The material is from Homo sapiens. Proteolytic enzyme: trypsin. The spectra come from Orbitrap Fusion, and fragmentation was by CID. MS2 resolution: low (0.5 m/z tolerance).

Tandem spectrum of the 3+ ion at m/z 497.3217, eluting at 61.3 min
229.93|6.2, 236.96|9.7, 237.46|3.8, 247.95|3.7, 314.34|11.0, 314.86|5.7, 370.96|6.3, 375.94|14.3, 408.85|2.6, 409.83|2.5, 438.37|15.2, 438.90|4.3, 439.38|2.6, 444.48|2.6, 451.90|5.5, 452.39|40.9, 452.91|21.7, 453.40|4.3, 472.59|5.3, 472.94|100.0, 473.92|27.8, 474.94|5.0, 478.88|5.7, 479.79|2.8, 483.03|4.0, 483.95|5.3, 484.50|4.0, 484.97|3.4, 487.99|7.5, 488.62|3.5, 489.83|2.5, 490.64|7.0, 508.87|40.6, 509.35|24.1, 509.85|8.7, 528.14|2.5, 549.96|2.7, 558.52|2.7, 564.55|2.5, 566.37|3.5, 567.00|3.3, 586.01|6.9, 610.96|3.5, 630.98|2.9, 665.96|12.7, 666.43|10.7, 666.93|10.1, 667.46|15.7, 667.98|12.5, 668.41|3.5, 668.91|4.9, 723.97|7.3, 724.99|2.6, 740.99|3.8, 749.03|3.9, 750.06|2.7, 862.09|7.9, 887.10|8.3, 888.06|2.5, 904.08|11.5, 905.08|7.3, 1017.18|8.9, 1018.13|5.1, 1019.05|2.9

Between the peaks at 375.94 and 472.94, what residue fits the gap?
The distance between the peaks is 97.00, which fits the residue mass of proline (P), 97.05.

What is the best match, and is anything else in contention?
(+229.16)-LLERYIPK(+229.16), probability 85%

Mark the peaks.
472.94: y2 | 452.39: b5++ | 508.87: b6++ | 473.92: y2 13C | 375.94: y1 | 904.08: b5 | 236.96: y2++ | 1017.18: b6 | 586.01: y3 | 370.96: b4++ | 314.86: a1 | 1018.13: b6 13C | 749.03: y4 | 740.99: b4 | 567.00: b3-H2O

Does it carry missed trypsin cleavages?
After R4; 1 in total.

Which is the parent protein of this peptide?
Ankyrin repeat domain-containing protein 31 (ANKRD31, Q8N7Z5), residues 603 to 610.